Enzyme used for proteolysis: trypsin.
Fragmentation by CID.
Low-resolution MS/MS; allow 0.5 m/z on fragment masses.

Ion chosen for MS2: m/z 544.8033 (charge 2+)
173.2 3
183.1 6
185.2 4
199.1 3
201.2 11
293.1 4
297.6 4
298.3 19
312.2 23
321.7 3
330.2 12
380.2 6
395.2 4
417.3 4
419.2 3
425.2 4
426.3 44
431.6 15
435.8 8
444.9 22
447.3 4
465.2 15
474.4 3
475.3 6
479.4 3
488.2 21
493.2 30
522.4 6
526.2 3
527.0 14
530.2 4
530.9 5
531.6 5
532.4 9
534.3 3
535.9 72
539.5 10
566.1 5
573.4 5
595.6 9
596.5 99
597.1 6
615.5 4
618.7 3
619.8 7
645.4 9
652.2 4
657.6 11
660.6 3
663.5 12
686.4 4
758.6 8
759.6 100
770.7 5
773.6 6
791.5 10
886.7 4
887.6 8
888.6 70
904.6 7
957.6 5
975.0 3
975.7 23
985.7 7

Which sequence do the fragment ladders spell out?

With a charge of 2+, the precursor at m/z 544.8033 amounts to 1087.592 Da as a neutral molecule.

y-ion series, C-terminus onward, starting at 19.018 (water plus a proton):
y(n) 185.2: +166.2 = a gap (residues unknown)
y(n) 298.3: +113.1 = L/I
y(n) 426.3: +128.0 = K/Q
y(n) 539.5: +113.2 = L/I
y(n) 596.5: +57.0 = G
y(n) 759.6: +163.1 = Y
y(n) 888.6: +129.0 = E
y(n) 975.7: +87.1 = S
Going from the last y ion to the whole peptide (MH+): 112.9 = L/I

b series | from N-terminus | start H+ (1.007):
b2 201.2: +200.2 = possibly A + E, or L/I + S, or T + V (order not shown)
b3 330.2: +129.0 = E
b4 493.2: +163.0 = Y
b6 663.5: +170.3 = possibly A + V, or G + L/I (order not shown)
b7 791.5: +128.0 = K/Q
b8 904.6: +113.1 = L/I
Delta (MH+ - H2O - last b): 166.0 = a gap (residues unknown)

These steps get as far as LSEYGL(K/Q)L(166.2 Da), leaving the gaps open. Mass does not tell L from I, so L stands for either.

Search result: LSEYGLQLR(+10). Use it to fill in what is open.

166.2: R(+10), 166.109 by calculation
Calculated mass 1087.590 Da; observed 1087.592 Da.

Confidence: confident
Ions assigned:
  173.2 a2
  185.2 y1
  201.2 b2
  298.3 y2
  312.2 b3-H2O
  330.2 b3
  426.3 y3
  444.9 y7++
  475.3 b4-H2O
  493.2 b4
  532.4 b5-H2O
  535.9 parent-H2O++
  539.5 y4
  596.5 y5
  645.4 b6-H2O
  663.5 b6
  759.6 y6
  773.6 b7-H2O
  791.5 b7
  888.6 y7
  904.6 b8
  957.6 y8-H2O
  975.7 y8